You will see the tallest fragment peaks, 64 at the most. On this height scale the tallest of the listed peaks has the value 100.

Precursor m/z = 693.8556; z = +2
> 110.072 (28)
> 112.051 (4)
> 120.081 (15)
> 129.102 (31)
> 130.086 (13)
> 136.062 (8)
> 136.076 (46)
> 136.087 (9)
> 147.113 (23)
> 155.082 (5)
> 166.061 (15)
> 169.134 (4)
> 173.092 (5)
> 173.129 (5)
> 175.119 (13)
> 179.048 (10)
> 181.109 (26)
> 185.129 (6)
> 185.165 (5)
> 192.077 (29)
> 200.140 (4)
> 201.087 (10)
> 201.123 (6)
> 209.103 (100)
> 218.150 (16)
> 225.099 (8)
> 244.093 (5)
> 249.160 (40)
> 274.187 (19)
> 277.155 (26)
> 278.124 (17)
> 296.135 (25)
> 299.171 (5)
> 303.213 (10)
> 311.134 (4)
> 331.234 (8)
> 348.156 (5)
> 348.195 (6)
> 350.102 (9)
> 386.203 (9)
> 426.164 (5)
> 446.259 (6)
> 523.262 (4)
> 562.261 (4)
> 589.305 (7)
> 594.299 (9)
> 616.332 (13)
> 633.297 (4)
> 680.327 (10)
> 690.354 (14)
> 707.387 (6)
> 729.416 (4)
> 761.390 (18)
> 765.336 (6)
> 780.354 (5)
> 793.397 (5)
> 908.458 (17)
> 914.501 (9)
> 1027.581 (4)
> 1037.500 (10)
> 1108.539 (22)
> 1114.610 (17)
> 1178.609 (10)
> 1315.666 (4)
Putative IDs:
- AHSLNAISM[Oxidation]DIAK - very strong
Calculated monoisotopic mass: 1385.6973 Da | Share of listed intensity explained: 51%
Peak assignments:
ion	m/z
Imm-H	110.072
y1-H2O	129.102
y1-NH3	130.086
y1	147.113
a2	181.109
y2-H2O	200.140
y2-NH3	201.123
b2	209.103
y2	218.150
b3-H2O	278.124
b3	296.135
internal LNA	299.171
y3	331.234
internal ISM[Oxidation]	348.156
internal SM[Oxidation]D	350.102
internal SLNA	386.203
y4	446.259
b5	523.262
b6	594.299
y6-CH4SO	616.332
y6	680.327
b7-NH3	690.354
b7	707.387
y7-CH4SO	729.416
y10-CH4SO	1027.581
y11-CH4SO	1114.610
y11	1178.609
y12	1315.666

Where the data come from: Organisms in this study: Spodoptera frugiperda and Trichoplusia ni. The sample: strain: Sf21; material: cells; extract: tryptic peptides, high pH reversed-phase prefractionated; method: MaxQuant Andromeda peak list, HCD FTMS. Protease for the digest: trypsin. The software merged each recognised isotope cluster into one peak at charge 1.